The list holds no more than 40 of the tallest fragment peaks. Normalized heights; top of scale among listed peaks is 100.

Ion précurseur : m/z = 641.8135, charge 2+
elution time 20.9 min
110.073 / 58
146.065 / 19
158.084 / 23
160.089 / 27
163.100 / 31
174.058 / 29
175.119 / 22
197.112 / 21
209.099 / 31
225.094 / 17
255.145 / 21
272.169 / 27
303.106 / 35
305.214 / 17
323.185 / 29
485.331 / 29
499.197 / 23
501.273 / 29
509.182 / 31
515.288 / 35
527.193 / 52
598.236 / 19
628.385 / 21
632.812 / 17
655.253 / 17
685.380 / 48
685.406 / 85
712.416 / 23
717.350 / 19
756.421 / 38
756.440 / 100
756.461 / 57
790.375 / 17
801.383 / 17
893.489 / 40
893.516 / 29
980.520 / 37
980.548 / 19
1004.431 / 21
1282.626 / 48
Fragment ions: y1 +R (175.119), y2 +P (272.169), y5 +AAT (515.288), y6 +L (628.385), y7 +G (685.406), y8 +A (756.440), y9 +H (893.489), y10 +S (980.520), b1 +(ac)-M (174.058), b2 +E (303.106), b4 +SH (527.193), b5 +A (598.236), b6 +G (655.253), y2-NH3 (255.145), b4-H2O (509.182), a1 (146.065), a4 (499.197), p-H2O^2 (632.812), p (1282.626), H immonium (110.073)
Match: (ac)-MESHAGLAATPR
Reliability: almost certain, 99%
Other candidates: n/a
Chemical formula: C53H87N17O18S; Calculated mass: 1281.6136 Da; Precursor mass error: -0.9 ppm; Share of listed intensity explained: 58%; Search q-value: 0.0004; Order not shown by the fragments: A8-T10

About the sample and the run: Species: Felis catus. Cats were orally infected with Toxoplasma gondii PRU cysts or given PBS, and six organs were harvested on day 7 post-infection. iTRAQ 8-plex proteomics compared infected and control cats in each organ. Experimental condition: time: 7 days post-infection. The sample was digested using trypsin. Note that the instrument was TripleTOF 5600.